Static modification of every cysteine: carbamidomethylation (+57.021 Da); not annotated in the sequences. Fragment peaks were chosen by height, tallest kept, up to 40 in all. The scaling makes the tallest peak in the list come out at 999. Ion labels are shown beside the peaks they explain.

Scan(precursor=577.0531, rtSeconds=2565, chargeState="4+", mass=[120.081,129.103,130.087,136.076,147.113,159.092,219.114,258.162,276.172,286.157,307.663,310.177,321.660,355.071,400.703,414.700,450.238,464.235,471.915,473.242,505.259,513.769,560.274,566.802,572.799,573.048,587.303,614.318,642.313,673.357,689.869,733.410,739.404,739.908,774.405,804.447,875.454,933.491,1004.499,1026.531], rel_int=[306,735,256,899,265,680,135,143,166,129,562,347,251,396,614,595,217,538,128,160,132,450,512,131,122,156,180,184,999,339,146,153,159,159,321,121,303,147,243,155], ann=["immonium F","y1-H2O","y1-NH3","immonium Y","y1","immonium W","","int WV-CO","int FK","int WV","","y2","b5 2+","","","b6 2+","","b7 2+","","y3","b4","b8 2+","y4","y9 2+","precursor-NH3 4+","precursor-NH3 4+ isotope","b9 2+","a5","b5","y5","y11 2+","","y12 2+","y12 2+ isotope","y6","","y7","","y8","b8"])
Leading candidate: GYRQHWVVFKETTLSYYK
Confidence in the match: high, 99%
Chemical formula: C110H157N27O28
Precursor mass error: +6.1 ppm
Cleavages seen: 14 of 17
Protein: Fermitin family homolog 3 (FERMT3, Q86UX7)
Protein's organism: Homo sapiens
Order not fixed by the main ion series: G1-Q4

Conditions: Derived from Homo sapiens. enzyme=trypsin. The fragmentation method was HCD.